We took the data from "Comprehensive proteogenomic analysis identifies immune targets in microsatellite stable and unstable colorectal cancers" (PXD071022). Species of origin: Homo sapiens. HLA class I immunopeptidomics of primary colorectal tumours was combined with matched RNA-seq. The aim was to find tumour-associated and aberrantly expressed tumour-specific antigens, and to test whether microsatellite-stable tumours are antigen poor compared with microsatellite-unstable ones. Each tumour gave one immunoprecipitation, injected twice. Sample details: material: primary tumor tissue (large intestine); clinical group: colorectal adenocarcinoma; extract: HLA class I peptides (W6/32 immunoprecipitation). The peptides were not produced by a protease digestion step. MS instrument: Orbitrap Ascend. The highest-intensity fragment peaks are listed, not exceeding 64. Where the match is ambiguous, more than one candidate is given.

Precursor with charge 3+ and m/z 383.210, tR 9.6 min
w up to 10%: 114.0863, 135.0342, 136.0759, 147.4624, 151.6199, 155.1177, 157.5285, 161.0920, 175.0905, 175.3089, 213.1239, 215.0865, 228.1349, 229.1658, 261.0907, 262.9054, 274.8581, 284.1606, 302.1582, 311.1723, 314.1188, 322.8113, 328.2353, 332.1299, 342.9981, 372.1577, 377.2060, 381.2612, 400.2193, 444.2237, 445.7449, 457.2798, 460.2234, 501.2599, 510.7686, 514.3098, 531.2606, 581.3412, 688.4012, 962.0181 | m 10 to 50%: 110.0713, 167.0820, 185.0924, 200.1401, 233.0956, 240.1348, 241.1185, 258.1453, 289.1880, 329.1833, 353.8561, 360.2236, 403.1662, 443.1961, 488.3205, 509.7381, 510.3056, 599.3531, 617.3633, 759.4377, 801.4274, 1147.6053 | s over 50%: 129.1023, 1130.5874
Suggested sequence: KEMAAEKAKAA
Estimated confidence: 99%
Mods: none
Formula: C48H86N14O16S
Bond coverage: 8 of 10
Source protein: Ribosome-binding protein 1 (RRBP1, Q9P2E9)
Position in protein: 728-738
Observed mass: 1146.608 Da
Order not shown by the fragments: K1-E2
Interpreted peaks:
y8: 759.4377
y4: 360.2236
b2-H2O: 240.1348
y5: 488.3205
b4-NH3: 443.1961
b2-NH3: 241.1185
y3: 289.1880
y6: 617.3633
y6-H2O: 599.3531
internal EMAA: 403.1662
b2: 258.1453
internal AEK: 329.1833
y2: 161.0920
y9++: 445.7449
b4: 460.2234
y7: 688.4012
b3-NH3: 372.1577
internal AAEK: 400.2193
internal AEK-H2O: 311.1723
internal EKAK: 457.2798
internal EMA: 332.1299
prec-H2O+++: 377.2060
internal EMA-H2O: 314.1188
b5: 531.2606
y10-H2O++: 501.2599
internal KAK: 328.2353